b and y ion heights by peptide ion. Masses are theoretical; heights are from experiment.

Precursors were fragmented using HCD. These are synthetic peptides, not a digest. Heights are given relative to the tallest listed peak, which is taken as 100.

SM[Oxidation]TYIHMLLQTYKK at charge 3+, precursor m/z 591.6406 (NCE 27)
147.11/19 <y1>|235.07/25 <b2>|275.21/8 <y2>|334.19/2 <y5(2+)>
336.12/4 <b3>|375.17/7 <b6(2+)>|438.27/4 <y3>|440.69/6 <b7(2+)>
497.23/3 <b8(2+)>|512.80/3 <y8(2+)>|539.32/12 <y4>|581.33/20 <y9(2+)>
637.87/16 <y10(2+)>|667.38/17 <y5>|719.40/23 <y11(2+)>|749.33/3 <b6>
769.92/100 <y12(2+)>|780.46/15 <y6>|880.37/3 <b7>|893.55/12 <y7>
993.45/6 <b8>|1024.59/10 <y8>|1161.64/4 <y9>

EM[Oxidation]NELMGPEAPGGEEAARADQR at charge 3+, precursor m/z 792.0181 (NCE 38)
175.12/13 <y1>|277.09/8 <b2>|303.18/100 <y2>|391.13/6 <b3>
458.73/3 <y8(2+)>|489.24/4 <y4>|520.17/7 <b4>|628.80/25 <y12(2+)>
633.25/2 <b5>|664.32/20 <y13(2+)>|728.84/3 <y14(2+)>|777.37/18 <y15(2+)>
805.88/35 <y16(2+)>|871.40/22 <y17(2+)>|916.46/4 <y8>|927.94/7 <y18(2+)>
1049.48/2 <y20(2+)>|1256.60/8 <y12>|1327.63/2 <y13>

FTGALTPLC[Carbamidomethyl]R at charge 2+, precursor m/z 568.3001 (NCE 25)
175.12/4 <y1>|249.12/43 <b2>|306.14/14 <b3>|323.67/2 <y5(2+)>
335.15/2 <y2>|377.18/25 <b4>|380.21/2 <y6(2+)>|444.24/4 <y8(2+)>
448.23/1 <y3>|490.27/15 <b5>|494.77/8 <y9(2+)>|545.29/92 <y4>
591.31/8 <b6>|646.33/85 <y5>|688.37/2 <b7>|759.42/55 <y6>
801.45/1 <b8>|830.46/12 <y7>|887.48/100 <y8>|961.48/1 <b9>
988.52/9 <y9>

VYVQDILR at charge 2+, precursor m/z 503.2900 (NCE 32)
175.12/10 <y1>|263.14/49 <b2>|288.20/7 <y2>|322.69/2 <y5(2+)>
362.21/3 <b3>|372.22/5 <y6(2+)>|401.29/14 <y3>|453.76/2 <y7(2+)>
490.27/2 <b4>|516.31/26 <y4>|605.29/1 <b5>|644.37/57 <y5>
743.44/100 <y6>|906.50/23 <y7>

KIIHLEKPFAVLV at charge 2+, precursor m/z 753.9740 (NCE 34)
118.09/66 <y1>|231.17/73 <y2>|242.19/35 <b2>|355.27/77 <b3>
492.33/75 <b4>|553.84/16 <b9(2+)>|589.36/84 <b10(2+)>|605.41/49 <b5>
638.89/100 <b11(2+)>|695.43/16 <b12(2+)>|734.46/77 <b6>|862.55/46 <b7>
1152.68/27 <y10>|1177.71/21 <b10>